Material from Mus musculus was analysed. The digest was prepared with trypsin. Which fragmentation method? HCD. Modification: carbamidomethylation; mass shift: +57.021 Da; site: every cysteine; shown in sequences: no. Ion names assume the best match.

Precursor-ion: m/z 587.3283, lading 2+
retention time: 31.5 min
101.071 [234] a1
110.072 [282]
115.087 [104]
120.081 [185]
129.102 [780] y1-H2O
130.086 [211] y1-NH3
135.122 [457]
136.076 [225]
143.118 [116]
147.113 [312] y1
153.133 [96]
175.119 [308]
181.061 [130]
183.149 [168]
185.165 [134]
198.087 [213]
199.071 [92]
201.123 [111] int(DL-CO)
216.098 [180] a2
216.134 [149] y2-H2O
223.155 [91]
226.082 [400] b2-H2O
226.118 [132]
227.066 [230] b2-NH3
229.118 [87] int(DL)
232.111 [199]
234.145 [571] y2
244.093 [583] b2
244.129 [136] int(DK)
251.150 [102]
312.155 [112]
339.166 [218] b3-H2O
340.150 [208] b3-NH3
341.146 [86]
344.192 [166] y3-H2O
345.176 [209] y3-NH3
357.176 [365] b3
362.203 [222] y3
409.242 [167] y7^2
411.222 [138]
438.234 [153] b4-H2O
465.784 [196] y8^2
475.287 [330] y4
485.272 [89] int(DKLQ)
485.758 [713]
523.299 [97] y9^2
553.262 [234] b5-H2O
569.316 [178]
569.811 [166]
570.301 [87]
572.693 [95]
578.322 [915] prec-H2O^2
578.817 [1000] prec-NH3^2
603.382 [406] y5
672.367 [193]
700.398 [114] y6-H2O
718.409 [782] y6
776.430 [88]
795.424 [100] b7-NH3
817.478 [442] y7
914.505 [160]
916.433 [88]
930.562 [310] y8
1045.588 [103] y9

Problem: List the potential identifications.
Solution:
- QDLVDKLQSK 99%

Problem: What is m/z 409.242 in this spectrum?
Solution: m/z 409.242, ion y7^2, the last 7 residues (VDKLQSK), charge 2+.

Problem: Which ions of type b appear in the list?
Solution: b2 and b3.

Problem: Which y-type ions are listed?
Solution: y1, y2, y3, y4, y5, y6, y7, y8 and y9.